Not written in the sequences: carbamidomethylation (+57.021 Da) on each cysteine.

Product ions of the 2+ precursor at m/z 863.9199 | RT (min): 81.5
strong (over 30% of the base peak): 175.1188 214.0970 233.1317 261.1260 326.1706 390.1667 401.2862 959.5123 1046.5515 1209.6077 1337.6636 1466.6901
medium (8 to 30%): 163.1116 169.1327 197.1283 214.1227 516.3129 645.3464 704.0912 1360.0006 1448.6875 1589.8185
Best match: M[Oxidation]LEQYSSNLEDLIR
Est. probability: 99%
PTMs: oxidation on M1
Molecular formula: C73H119N19O27S
Mass error: +0.5 ppm
Matched intensity: 71%
Bonds covered: 8 of 13
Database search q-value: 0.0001
Precursor neutral mass: 1725.825 Da
Order not shown by the fragments: M1-L2, S7-E10
Identified fragments: 175.1188 [y1] | 401.2862 [y3] | 516.3129 [y4] | 959.5123 [y8] | 1046.5515 [y9] | 1209.6077 [y10] | 1337.6636 [y11] | 261.1260 [b2] | 390.1667 [b3] | 1448.6875 [y12-H2O] | 197.1283 [b2-CH4SO] | 326.1706 [b3-CH4SO] | 233.1317 [a2]

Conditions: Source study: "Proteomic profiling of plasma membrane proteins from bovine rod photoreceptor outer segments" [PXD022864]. Species in the dataset: Bos taurus and Mus musculus. The sample: material: retina serial section; section number: 3. The peptides come from proteins digested with trypsin. The peptide ions were fragmented by HCD; the mass spectrometer was Q Exactive HF.